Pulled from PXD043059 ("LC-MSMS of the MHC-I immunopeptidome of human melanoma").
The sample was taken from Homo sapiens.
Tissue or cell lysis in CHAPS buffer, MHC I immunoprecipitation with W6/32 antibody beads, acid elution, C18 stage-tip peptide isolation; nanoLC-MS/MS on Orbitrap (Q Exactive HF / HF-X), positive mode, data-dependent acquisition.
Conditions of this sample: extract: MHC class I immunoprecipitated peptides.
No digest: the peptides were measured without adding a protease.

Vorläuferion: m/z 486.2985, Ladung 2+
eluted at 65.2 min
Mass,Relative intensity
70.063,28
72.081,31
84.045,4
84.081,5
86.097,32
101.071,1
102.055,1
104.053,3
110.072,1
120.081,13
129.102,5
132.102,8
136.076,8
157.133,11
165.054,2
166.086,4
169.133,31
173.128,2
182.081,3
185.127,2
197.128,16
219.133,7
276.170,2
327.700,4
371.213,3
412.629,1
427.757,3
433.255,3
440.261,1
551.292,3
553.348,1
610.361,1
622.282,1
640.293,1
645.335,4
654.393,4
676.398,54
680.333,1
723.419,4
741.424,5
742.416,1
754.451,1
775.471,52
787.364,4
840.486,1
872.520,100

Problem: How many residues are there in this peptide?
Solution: It has 9 residues.

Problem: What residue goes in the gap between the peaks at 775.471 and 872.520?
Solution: It works out to 97.049, which fits proline (P) (residue mass 97.053).

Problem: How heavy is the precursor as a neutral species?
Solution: The value is 970.582 Da, the product of (m/z − 1.00728) and 2.

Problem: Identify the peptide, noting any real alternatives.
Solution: VPSRTSLVL
Match confidence: strong, 85%
Other contenders: VPSRTLSVL (very weak, 10%)
Two adjacent residues could be the other way round.

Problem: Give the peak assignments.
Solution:
132.102,y1
775.471,y7
872.520,y8
197.128,b2
440.261,b4
741.424,b7
371.213,b7++
840.486,b8
427.757,y8-H2O++
723.419,b7-H2O
169.133,a2
70.063,immonium P
72.081,immonium V
86.097,immonium L/I

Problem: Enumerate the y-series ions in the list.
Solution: y1, y7 and y8.

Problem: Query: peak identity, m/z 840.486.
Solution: m/z 840.486 is identified as b8, representing the first 8 residues (VPSRTSLV), charge 1+.